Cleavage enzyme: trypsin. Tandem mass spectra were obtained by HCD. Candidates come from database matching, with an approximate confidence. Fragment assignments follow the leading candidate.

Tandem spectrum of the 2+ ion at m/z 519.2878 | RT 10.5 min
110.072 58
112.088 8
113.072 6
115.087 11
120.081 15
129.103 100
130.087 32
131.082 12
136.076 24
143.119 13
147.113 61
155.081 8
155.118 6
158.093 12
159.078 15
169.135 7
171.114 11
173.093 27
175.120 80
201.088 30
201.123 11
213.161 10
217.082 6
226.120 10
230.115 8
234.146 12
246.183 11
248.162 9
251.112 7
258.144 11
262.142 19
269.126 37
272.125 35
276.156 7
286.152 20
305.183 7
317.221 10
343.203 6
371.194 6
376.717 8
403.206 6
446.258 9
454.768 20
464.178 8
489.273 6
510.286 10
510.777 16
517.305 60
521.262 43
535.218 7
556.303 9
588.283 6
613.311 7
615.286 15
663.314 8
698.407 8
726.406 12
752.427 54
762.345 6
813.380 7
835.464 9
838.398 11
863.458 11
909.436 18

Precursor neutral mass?
(m/z − 1.00728) × 2 = 1036.561 Da.

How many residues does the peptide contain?
Residue count: 8.

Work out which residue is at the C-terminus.
It is arginine (R).

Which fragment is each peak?
110.072 is immonium H; 112.088 is immonium R-NH3; 158.093 is y1-NH3; 175.120 is y1; 269.126 is b2-NH3; 286.152 is b2; 376.717 is y6++; 446.258 is y7-NH3++; 454.768 is y7++; 510.286 is precursor-H2O++; 510.777 is precursor-NH3++; 556.303 is y4; 613.311 is b5; 698.407 is a6; 726.406 is b6; 752.427 is y6; 835.464 is a7; 863.458 is b7

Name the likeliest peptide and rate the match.
* ERPVMIHR, confident

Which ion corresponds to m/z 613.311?
Peak m/z 613.311 -> b5: the first 5 residues (ERPVM), charge 1+.